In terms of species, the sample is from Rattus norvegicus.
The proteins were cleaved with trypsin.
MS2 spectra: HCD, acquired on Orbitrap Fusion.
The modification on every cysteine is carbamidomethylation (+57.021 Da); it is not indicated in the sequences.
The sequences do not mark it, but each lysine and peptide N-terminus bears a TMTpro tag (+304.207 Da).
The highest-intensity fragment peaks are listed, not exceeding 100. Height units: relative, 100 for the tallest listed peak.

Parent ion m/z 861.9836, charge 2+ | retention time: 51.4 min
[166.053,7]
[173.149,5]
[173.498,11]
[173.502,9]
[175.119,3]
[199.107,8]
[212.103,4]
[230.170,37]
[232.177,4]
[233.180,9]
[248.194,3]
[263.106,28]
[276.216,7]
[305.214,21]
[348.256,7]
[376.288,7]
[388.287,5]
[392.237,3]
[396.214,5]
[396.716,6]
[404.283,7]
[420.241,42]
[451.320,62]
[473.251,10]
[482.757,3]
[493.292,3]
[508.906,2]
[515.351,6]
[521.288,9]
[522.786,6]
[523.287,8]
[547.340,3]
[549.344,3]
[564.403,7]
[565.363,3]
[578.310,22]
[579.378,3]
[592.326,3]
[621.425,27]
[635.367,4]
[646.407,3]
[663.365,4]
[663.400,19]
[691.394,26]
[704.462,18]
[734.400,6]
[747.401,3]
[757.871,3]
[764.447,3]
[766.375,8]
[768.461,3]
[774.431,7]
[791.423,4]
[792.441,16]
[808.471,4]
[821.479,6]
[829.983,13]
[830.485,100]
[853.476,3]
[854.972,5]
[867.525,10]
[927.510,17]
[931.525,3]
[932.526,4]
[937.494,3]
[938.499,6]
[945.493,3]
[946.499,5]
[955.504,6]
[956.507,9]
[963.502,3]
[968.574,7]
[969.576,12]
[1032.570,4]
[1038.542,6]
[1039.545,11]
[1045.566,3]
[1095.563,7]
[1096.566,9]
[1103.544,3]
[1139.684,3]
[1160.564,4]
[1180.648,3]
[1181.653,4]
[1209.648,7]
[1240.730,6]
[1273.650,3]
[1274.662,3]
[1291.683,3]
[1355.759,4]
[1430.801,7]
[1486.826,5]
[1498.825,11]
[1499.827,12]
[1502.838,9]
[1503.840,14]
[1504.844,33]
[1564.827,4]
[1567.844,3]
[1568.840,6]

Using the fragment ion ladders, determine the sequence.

Since the precursor at m/z 861.9836 has charge 2+, its neutral mass is 1721.953 Da.

y fragments, read from the C-terminus, starting with one water and one proton (19.018):
y1 451.320: +432.302 = K(+304.21)
y2 564.403: +113.083 = L/I
y3 621.425: +57.022 = G
y4 768.461: +147.036 = M(+15.99)
y5 931.525: +163.064 = Y
y6 1032.570: +101.045 = T
MH+ minus the last y ion: 690.39 = a gap, not read here

Series: b; read from: N-terminus; start: a proton (1.007):
b1 420.241: +419.234 = D with the terminal +304.21
b2 521.288: +101.047 = T
b3 578.310: +57.022 = G
b4 691.394: +113.084 = L/I
b5 792.441: +101.047 = T
b6 955.504: +163.063 = Y

The peptide in the match is DTGITYM[+15.9949]GIK, at 1721.952 Da by calculation. The ladders do not distinguish L from I.

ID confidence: firm, 99%
Fragment matches: y1 451.320; b1 420.241; y3 621.425; b4 691.394; b3 578.310; cleaved tag 305.214; a4 663.400; y4-CH4SO 704.462; a6 927.510; b5 792.441; p-CH4SO++ 829.983; y5-CH4SO 867.525; b2 521.288; b8-CH4SO isotope 1096.566; b5-H2O 774.431; y6-CH4SO 968.574; b8-CH4SO 1095.563; y2 564.403; b6 955.504; b7-CH4SO 1038.542; y6 1032.570; p-NH3++ 853.476; b6-H2O 937.494; y5 931.525; y4 768.461; a5 764.447; a2 493.292